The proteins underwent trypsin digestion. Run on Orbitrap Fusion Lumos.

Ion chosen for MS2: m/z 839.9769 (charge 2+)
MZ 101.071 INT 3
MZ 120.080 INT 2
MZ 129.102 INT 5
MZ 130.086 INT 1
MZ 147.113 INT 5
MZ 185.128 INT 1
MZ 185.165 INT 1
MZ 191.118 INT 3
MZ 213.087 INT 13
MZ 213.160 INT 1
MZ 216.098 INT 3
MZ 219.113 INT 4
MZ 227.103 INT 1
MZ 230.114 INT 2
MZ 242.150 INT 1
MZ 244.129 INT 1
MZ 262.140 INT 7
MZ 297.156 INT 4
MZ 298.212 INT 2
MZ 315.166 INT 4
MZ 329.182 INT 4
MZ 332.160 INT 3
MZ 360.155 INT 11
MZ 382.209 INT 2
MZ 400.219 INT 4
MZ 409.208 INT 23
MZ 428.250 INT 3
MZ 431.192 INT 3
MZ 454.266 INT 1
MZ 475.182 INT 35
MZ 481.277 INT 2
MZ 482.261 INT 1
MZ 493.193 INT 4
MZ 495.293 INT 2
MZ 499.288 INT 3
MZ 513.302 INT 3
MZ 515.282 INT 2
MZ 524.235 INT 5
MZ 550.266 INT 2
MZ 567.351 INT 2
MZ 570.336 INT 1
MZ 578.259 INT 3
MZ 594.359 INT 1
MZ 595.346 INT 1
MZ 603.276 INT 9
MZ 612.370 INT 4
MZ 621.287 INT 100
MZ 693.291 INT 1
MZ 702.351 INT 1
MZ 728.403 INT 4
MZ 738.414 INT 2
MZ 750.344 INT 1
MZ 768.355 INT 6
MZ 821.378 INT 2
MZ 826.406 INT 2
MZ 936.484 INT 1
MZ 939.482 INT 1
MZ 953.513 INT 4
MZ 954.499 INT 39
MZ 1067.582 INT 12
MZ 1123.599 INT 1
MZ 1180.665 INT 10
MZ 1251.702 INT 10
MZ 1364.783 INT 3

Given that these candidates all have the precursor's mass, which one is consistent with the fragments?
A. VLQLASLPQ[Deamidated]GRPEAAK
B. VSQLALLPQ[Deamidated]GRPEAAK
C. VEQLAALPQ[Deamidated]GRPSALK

Candidate B: VSQLALLPQ[Deamidated]GRPEAAK.

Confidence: 95%
Fragment assignments: 101.071: immonium Q; 129.102: y1-H2O+; 130.086: y1-NH3+; 147.113: y1+; 297.156: b3-H2O+; 298.212: internal LAL; 315.166: b3+; 329.182: internal SQL; 400.219: y4-H2O+; 428.250: b4+; 481.277: b5-H2O+; 482.261: b5-NH3+; 499.288: b5+; 515.282: y5+; 594.359: b6-H2O+; 595.346: b6-NH3+; 612.370: b6+; 728.403: y7+; 738.414: y14-NH3++; 936.484: y9-H2O+; 954.499: y9+; 1067.582: y10+; 1180.665: y11+; 1251.702: y12+; 1364.783: y13+